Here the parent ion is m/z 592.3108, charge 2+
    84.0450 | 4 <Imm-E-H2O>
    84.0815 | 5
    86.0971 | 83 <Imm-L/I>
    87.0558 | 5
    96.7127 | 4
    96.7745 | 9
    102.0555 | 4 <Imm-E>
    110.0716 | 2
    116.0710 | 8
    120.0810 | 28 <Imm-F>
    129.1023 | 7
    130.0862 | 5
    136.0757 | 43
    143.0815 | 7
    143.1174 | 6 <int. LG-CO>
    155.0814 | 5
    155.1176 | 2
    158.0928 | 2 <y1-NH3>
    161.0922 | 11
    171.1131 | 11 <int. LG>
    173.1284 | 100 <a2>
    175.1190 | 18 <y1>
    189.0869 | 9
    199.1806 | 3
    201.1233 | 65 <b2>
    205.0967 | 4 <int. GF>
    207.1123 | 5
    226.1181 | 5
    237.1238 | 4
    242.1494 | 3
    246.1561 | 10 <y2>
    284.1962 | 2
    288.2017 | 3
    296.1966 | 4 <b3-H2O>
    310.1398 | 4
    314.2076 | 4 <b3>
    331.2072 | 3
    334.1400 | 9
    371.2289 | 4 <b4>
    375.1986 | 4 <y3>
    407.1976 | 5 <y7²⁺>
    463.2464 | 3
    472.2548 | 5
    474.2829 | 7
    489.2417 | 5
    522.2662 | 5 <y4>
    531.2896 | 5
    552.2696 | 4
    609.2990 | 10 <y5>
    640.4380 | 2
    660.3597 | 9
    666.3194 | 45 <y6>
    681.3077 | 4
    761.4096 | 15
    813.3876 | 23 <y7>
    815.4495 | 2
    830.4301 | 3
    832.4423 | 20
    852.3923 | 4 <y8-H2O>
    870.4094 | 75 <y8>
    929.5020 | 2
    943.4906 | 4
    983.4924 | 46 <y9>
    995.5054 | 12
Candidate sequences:
#1 TVLGFGSFEAR, probability 60%
#2 TLVGFGSFEAR, probability 15%
Measured neutral mass: 1182.607 Da

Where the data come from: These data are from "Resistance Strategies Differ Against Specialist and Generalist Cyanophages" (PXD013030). The sample: organism: Synechococcus; treatment: cyanophage infection. Digestion enzyme: trypsin. The spectra come from Q Exactive, and fragmentation was by HCD.